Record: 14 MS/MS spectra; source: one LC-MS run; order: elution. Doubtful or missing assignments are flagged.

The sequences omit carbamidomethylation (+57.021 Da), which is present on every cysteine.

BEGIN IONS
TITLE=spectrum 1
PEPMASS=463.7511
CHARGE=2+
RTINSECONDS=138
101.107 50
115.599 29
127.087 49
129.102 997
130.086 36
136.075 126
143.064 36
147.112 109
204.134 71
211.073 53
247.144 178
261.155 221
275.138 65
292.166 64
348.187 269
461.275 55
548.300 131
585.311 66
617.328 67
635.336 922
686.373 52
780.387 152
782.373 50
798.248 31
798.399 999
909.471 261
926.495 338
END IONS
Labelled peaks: 147.112 = y1 | 204.134 = y2 | 261.155 = y3 | 348.187 = y4 | 461.275 = y5 | 548.300 = y6 | 635.336 = y7 | 798.399 = y8 | 292.166 = b2 | 780.387 = b8 | 129.102 = y1-H2O | 130.086 = y1-NH3 | 617.328 = y7-H2O | 275.138 = b2-NH3 | 101.107 = a1 | 926.495 = precursor | 136.075 = imm Y
Best candidate: KYSSLSGGK
Confidence in the match: very high, 99%
Precursor error: +0.8 ppm
Explained intensity: 85%
Bonds covered: 8 of 8
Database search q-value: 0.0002
Residues the ladder does not order: none

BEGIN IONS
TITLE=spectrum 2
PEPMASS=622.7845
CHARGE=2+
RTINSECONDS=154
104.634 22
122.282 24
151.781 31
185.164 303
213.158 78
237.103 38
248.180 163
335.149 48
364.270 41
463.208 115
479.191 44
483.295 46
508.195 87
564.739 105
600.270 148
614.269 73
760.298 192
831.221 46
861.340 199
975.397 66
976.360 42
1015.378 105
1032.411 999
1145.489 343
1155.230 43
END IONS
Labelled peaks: 335.149 = y2 | 463.208 = y3 | 600.270 = y4 | 760.298 = y5 | 861.340 = y6 | 975.397 = y7 | 1032.411 = y8 | 1145.489 = y9 | 213.158 = b2 | 479.191 = y7-H2O²⁺ | 1015.378 = y8-NH3 | 508.195 = y8-NH3²⁺ | 564.739 = y9-NH3²⁺ | 185.164 = a2 | 614.269 = precursor-NH3²⁺
Best candidate: VLGNTCHQCR
Confidence in the match: very high, 99%
Precursor error: -0.5 ppm
Explained intensity: 85%
Bonds covered: 8 of 9
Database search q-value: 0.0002
Residues the ladder does not order: C9-R10

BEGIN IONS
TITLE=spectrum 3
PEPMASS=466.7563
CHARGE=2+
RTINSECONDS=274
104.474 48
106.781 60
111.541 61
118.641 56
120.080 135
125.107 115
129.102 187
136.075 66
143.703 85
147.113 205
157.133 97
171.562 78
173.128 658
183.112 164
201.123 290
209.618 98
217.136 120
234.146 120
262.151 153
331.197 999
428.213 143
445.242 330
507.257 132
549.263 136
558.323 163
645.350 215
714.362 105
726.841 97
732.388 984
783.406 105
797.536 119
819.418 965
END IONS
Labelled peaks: 147.113 = y1 | 234.146 = y2 | 331.197 = y3 | 445.242 = y4 | 558.323 = y5 | 645.350 = y6 | 732.388 = y7 | 819.418 = y8 | 201.123 = b2 | 129.102 = y1-H2O | 428.213 = y4-NH3 | 183.112 = b2-H2O | 173.128 = a2
Best candidate: LSSSLNPSK
Confidence in the match: very high, 99%
Precursor error: +0.6 ppm
Explained intensity: 74%
Bonds covered: 8 of 8
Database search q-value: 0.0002
Residues the ladder does not order: none

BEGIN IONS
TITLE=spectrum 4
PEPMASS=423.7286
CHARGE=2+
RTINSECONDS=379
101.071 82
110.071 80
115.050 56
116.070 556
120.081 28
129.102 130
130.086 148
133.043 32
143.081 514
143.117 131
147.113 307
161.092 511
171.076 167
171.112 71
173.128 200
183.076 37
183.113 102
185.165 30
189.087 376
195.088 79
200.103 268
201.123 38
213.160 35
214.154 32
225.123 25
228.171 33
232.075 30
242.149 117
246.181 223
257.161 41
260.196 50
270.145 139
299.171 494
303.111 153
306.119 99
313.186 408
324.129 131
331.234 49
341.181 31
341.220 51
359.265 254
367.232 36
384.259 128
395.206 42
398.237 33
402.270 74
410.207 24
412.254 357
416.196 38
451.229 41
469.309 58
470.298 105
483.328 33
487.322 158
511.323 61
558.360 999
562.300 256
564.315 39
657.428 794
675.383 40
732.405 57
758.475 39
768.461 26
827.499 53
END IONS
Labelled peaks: 147.113 = y1 | 260.196 = y2 | 331.234 = y3 | 402.270 = y4 | 562.300 = y5 | 675.383 = y6 | 732.405 = y7 | 115.050 = b2 | 129.102 = y1-H2O | 130.086 = y1-NH3 | 384.259 = y4-H2O | 133.043 = imm C(cam)
Best candidate: GGGLCAALK
Confidence in the match: high, 90%
Precursor error: -0.3 ppm
Explained intensity: 14%
Bonds covered: 7 of 8
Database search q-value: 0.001
Residues the ladder does not order: none

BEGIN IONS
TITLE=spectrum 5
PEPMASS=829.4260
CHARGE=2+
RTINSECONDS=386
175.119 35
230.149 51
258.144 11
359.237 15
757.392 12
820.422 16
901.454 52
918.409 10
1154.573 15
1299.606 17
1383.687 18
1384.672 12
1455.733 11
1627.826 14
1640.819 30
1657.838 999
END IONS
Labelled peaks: no ion series assigned
Best candidate: unidentified

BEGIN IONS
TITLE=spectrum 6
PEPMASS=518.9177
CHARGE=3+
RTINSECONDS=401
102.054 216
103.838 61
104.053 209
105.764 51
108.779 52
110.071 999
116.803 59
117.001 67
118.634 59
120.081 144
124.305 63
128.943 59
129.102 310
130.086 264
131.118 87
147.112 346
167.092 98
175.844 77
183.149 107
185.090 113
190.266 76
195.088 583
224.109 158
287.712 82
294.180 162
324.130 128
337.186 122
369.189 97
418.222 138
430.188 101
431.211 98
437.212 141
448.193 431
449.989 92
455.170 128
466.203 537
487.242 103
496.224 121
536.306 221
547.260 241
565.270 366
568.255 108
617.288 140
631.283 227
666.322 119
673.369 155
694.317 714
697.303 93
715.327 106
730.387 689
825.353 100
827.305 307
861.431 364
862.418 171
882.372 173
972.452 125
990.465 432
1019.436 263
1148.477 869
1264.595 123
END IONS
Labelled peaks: 147.112 = y1 | 294.180 = y2 | 536.306 = y4 | 673.369 = y5 | 337.186 = y5²⁺ | 730.387 = y6 | 861.431 = y7 | 431.211 = y7²⁺ | 990.465 = y8 | 195.088 = b2 | 466.203 = b5 | 565.270 = b6 | 694.317 = b7 | 825.353 = b8 | 882.372 = b9 | 1019.436 = b10 | 1148.477 = b11 | 631.283 = b12²⁺ | 129.102 = y1-H2O | 130.086 = y1-NH3 | 972.452 = y8-H2O | 448.193 = b5-H2O | 547.260 = b6-H2O | 167.092 = a2 | 666.322 = a7 | 185.090 = internal-PS | 324.130 = internal-GHE | 437.212 = internal-GHEL | 455.170 = internal-EMGH | 102.054 = imm E | 104.053 = imm M | 110.071 = imm H | 120.081 = imm F
Best candidate: HGPSSVEMGHELFK
Confidence in the match: very high, 99%
Precursor error: +1.0 ppm
Explained intensity: 79%
Bonds covered: 10 of 13
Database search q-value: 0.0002
Residues the ladder does not order: H1-G2, P3-S5

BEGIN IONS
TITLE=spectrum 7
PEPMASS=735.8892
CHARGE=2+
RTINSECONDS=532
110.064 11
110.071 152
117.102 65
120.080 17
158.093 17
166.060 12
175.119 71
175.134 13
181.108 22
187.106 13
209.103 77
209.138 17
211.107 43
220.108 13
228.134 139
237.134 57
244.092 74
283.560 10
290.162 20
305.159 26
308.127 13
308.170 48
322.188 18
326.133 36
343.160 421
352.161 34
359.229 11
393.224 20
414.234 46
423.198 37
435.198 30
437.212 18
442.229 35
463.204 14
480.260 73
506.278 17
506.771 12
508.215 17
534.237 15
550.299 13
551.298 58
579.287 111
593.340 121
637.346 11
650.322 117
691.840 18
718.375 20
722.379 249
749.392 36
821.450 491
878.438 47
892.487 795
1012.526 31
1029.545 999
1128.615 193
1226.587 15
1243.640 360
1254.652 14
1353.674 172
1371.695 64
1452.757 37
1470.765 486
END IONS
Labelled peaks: 175.119 = y1 | 322.188 = y2 | 393.224 = y3 | 480.260 = y4 | 593.340 = y5 | 722.379 = y6 | 821.450 = y7 | 892.487 = y8 | 1029.545 = y9 | 1128.615 = y10 | 1243.640 = y11 | 1371.695 = y12 | 228.134 = b2 | 343.160 = b3 | 442.229 = b4 | 579.287 = b5 | 650.322 = b6 | 749.392 = b7 | 878.438 = b8 | 158.093 = y1-NH3 | 305.159 = y2-NH3 | 1012.526 = y9-NH3 | 211.107 = b2-NH3 | 326.133 = b3-NH3 | 414.234 = a4 | 1470.765 = precursor | 181.108 = internal-HA-CO | 209.103 = internal-HA | 209.138 = internal-VH-CO | 237.134 = internal-VH | 244.092 = internal-QD | 308.170 = internal-VHA | 352.161 = internal-DVH | 423.198 = internal-DVHA | 437.212 = internal-HAVE | 110.071 = imm H | 120.080 = imm F
Best candidate: VQDVHAVEISAFR
Confidence in the match: very high, 99%
Precursor error: +0.8 ppm
Explained intensity: 90%
Bonds covered: 12 of 12
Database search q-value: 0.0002
Residues the ladder does not order: none

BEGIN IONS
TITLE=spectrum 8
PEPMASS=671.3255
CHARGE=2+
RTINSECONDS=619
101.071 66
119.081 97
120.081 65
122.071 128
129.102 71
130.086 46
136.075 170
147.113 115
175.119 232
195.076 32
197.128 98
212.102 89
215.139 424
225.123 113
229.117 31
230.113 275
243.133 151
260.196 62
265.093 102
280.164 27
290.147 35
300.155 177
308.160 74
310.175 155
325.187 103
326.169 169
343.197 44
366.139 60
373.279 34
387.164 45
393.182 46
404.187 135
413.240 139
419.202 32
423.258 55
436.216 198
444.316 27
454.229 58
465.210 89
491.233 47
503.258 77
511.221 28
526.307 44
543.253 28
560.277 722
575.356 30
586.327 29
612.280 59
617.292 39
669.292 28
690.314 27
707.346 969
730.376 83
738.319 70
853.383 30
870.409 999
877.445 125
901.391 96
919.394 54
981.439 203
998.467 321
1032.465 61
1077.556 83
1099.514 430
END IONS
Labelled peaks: 175.119 = y1 | 290.147 = y2 | 404.187 = y3 | 503.258 = y4 | 560.277 = y5 | 707.346 = y6 | 870.409 = y7 | 998.467 = y8 | 1099.514 = y9 | 243.133 = b2 | 387.164 = y3-NH3 | 543.253 = y5-NH3 | 690.314 = y6-NH3 | 853.383 = y7-NH3 | 981.439 = y8-NH3 | 225.123 = b2-H2O | 326.169 = b3-H2O | 454.229 = b4-H2O | 617.292 = b5-H2O | 215.139 = a2 | 212.102 = internal-TQ-H2O | 230.113 = internal-TQ | 325.187 = internal-LTQ-H2O | 343.197 = internal-LTQ | 101.071 = imm Q | 120.081 = imm F | 136.075 = imm Y
Best candidate: ELTQYFGVNDR
Confidence in the match: very high, 99%
Precursor error: +0.3 ppm
Explained intensity: 69%
Bonds covered: 9 of 10
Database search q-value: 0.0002
Residues the ladder does not order: E1-L2

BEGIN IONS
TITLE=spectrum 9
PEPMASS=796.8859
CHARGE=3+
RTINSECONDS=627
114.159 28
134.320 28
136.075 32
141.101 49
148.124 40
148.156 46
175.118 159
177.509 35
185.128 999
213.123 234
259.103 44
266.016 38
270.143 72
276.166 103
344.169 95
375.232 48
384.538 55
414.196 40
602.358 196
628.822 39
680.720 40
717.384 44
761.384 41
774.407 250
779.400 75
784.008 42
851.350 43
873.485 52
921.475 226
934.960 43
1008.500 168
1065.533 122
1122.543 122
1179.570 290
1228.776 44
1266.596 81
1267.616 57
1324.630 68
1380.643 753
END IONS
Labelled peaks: no ion series assigned
Best candidate: no reliable match

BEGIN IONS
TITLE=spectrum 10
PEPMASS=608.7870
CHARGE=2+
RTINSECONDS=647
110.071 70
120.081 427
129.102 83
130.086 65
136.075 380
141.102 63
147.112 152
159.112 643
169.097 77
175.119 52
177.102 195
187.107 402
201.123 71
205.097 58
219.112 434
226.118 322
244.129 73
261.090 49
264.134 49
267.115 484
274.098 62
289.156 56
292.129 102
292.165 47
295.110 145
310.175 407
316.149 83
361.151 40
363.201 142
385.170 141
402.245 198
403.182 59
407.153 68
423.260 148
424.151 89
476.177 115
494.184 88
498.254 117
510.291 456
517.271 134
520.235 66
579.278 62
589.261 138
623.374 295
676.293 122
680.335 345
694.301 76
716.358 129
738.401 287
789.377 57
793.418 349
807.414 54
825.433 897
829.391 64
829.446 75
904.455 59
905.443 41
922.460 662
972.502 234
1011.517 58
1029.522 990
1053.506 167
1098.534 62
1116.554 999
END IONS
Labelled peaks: 175.119 = y1 | 402.245 = y3 | 517.271 = y4 | 680.335 = y5 | 793.418 = y6 | 922.460 = y7 | 1053.506 = y8 | 295.110 = b2 | 424.151 = b3 | 904.455 = y7-H2O | 267.115 = a2 | 136.075 = imm Y
Best candidate: YMELYDLNR
Confidence in the match: very high, 99%
Precursor error: +0.0 ppm
Explained intensity: 23%
Bonds covered: 7 of 8
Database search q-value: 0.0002
Residues the ladder does not order: L7-N8

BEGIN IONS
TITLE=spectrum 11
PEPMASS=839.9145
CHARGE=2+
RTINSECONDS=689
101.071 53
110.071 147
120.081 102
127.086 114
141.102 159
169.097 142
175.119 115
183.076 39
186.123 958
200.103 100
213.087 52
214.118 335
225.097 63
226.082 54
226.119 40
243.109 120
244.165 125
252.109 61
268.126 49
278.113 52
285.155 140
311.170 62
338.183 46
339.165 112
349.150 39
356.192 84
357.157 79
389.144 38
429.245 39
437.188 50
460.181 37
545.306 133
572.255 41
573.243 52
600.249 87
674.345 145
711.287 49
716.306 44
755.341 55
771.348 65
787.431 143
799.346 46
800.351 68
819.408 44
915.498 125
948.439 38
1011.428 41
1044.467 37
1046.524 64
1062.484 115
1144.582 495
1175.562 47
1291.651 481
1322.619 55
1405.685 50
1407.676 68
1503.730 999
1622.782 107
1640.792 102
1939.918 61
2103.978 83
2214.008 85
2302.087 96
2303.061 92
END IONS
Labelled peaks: 244.165 = y2 | 429.245 = y4 | 819.408 = y7 | 948.439 = y8 | 1062.484 = y9 | 1175.562 = y10 | 1322.619 = y11 | 243.109 = b2 | 356.192 = b3 | 1044.467 = y9-H2O | 225.097 = b2-H2O | 226.082 = b2-NH3 | 338.183 = b3-H2O | 339.165 = b3-NH3 | 101.071 = a1 | 120.081 = imm F
Best candidate: QNLFLNEDQFNAPK at M+1
Confidence in the match: high, 90%
Explained intensity: 15%
Bonds covered: 8 of 13
Residues the ladder does not order: Q1-N2, D8-F10, N11-A12, P13-K14

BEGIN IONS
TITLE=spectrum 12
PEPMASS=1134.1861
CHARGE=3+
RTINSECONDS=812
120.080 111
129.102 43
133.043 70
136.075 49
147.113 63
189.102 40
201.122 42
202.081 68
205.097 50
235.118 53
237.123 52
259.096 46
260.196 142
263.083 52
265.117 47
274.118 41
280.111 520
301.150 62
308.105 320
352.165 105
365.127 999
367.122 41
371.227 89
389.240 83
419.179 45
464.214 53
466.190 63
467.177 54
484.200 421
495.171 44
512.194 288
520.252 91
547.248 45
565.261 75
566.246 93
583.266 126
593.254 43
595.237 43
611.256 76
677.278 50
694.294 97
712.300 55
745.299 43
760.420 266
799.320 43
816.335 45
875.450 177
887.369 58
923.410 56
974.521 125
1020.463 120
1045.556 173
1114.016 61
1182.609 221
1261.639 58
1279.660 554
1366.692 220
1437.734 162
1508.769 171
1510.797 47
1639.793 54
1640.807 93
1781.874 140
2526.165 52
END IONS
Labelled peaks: 147.113 = y1 | 260.196 = y2 | 389.240 = y3 | 760.420 = y7 | 875.450 = y8 | 974.521 = y9 | 1045.556 = y10 | 1182.609 = y11 | 1279.660 = y12 | 1366.692 = y13 | 1437.734 = y14 | 1508.769 = y15 | 1639.793 = y16 | 1781.874 = y18 | 2526.165 = y25 | 308.105 = b2 | 365.127 = b3 | 512.194 = b4 | 611.256 = b5 | 712.300 = b6 | 129.102 = y1-H2O | 371.227 = y3-H2O | 1261.639 = y12-H2O | 593.254 = b5-H2O | 694.294 = b6-H2O | 133.043 = a1 | 280.111 = a2 | 484.200 = a4 | 583.266 = a5 | 201.122 = internal-VT | 202.081 = internal-SN | 205.097 = internal-FG | 235.118 = internal-PH | 237.123 = internal-TY-CO | 265.117 = internal-TY | 301.150 = internal-SNV | 352.165 = internal-FGF | 464.214 = internal-YSNV | 466.190 = internal-TYSN | 520.252 = internal-PHAVD | 120.080 = imm F | 136.075 = imm Y | 1640.807 = y16 13C
Best candidate: CFGFVTYSNVEEADAAMAASPHAVDGNTVELK
Confidence in the match: very high, 99%
Precursor error: -0.7 ppm
Explained intensity: 86%
Bonds covered: 20 of 31
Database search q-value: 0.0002
Residues the ladder does not order: C1-F2, S8-D14, G26-V29

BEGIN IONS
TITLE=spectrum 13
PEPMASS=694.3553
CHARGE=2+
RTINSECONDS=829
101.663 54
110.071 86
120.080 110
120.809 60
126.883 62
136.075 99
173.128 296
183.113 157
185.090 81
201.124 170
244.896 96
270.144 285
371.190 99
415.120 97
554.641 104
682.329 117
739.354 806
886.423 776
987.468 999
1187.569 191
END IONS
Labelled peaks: 682.329 = y5 | 739.354 = y6 | 886.423 = y7 | 987.468 = y8 | 1187.569 = y10 | 201.124 = b2 | 183.113 = b2-H2O | 270.144 = b3-H2O | 173.128 = a2 | 120.080 = imm F
Best candidate: LSSLTFGCFLSR
Confidence in the match: high, 90%
Precursor error: -0.4 ppm
Explained intensity: 82%
Bonds covered: 5 of 11
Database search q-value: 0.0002
Residues the ladder does not order: L1-S2, S3-L4, C8-R12

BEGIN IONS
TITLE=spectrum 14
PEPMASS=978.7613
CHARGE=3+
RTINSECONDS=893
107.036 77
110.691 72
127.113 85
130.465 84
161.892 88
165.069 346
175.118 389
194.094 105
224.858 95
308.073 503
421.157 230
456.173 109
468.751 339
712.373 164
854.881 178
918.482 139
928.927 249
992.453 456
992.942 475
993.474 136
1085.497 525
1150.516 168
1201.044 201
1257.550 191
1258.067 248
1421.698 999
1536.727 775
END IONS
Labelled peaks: 175.118 = y1 | 468.751 = y7²⁺ | 1421.698 = y12 | 1536.727 = y13 | 992.453 = y18²⁺ | 1085.497 = y19²⁺ | 1257.550 = y22²⁺ | 308.073 = b2 | 421.157 = b3 | 918.482 = y7-H2O
Best candidate: M[Oxidation]CINTEWGAFGDDGALEDIRTEFDR
Confidence in the match: high, 90%
Precursor error: +0.8 ppm
Explained intensity: 61%
Bonds covered: 8 of 24
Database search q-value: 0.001
Residues the ladder does not order: M1-C2, N4-E6, G8-D12, G14-D18, I19-D24

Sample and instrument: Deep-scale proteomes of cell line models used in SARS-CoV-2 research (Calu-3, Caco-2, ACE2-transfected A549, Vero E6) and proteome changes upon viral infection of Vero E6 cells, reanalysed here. The protein sample was treated with trypsin for digestion. The experiment used Orbitrap Fusion Lumos as its mass spectrometer.